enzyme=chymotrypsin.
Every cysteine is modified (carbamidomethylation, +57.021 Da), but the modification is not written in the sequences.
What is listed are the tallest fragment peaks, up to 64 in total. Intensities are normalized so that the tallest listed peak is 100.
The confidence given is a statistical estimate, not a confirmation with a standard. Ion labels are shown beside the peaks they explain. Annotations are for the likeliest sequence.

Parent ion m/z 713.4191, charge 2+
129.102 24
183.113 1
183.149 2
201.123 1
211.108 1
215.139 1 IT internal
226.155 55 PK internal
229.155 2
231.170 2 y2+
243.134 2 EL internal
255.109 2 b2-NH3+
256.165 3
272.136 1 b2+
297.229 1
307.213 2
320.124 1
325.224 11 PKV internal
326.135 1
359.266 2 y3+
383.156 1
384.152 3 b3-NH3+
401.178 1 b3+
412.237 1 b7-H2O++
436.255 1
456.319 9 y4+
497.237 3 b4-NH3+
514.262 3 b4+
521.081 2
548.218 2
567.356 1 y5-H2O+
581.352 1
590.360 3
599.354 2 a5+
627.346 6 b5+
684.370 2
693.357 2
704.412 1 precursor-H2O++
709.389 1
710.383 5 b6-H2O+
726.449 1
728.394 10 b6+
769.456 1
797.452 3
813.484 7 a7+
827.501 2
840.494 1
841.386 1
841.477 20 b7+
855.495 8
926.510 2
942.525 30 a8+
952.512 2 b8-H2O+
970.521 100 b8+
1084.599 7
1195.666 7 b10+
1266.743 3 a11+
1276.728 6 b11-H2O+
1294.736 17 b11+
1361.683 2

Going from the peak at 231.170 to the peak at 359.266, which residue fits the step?
The gap equals 128.096 and corresponds to lysine (K), which has a residue mass of 128.095.

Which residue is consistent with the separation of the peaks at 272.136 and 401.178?
The gap equals 129.042 and corresponds to glutamate (E), which has a residue mass of 129.043.

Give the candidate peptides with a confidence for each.
DRELITLEPKVL (99%)

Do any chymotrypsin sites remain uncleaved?
The peptide has 2, after L4 and L7.

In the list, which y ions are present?
y2, y3 and y4.

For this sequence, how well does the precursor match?
The m/z should be 713.4192 in theory, so the error is -0.2 ppm.

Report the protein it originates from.
Nsp1_C domain-containing protein (npp-11, O01576), residues 638 to 649.